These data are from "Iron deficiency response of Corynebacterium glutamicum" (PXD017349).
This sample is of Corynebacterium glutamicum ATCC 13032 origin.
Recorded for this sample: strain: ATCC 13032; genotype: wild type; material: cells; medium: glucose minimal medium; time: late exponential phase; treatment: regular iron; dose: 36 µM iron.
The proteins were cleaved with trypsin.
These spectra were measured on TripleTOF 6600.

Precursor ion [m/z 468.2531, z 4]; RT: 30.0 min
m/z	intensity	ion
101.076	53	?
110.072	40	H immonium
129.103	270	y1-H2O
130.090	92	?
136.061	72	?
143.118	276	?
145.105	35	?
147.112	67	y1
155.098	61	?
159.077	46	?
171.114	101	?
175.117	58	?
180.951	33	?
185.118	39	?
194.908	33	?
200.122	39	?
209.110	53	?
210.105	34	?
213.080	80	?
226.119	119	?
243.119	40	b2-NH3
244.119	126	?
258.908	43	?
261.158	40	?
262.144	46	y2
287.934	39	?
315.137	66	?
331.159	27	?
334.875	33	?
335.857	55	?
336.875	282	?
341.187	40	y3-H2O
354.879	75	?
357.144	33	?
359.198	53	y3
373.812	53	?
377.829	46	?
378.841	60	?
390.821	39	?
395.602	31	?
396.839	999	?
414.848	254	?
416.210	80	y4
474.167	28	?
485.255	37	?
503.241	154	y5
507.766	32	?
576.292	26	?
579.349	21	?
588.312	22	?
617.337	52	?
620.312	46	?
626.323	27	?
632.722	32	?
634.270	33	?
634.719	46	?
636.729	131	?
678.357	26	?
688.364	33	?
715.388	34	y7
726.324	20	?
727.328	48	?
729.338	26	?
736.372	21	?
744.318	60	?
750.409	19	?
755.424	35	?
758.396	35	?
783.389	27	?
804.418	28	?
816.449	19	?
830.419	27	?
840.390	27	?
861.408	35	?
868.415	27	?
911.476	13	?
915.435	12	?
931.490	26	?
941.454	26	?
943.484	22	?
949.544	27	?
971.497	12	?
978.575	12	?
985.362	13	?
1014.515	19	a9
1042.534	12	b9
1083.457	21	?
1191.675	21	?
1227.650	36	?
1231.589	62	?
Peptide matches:
#1 MKVHKGDM[Oxidation]VLVISGPDK (prob. 65%)
#2 M[Oxidation]KVHKGDMVLVISGPDK (prob. 25%)
Same sequence; the site is what is uncertain.
Protein match: Large ribosomal subunit protein uL24 (rplX, Q8NSZ3) | Observed mass: 1868.983 Da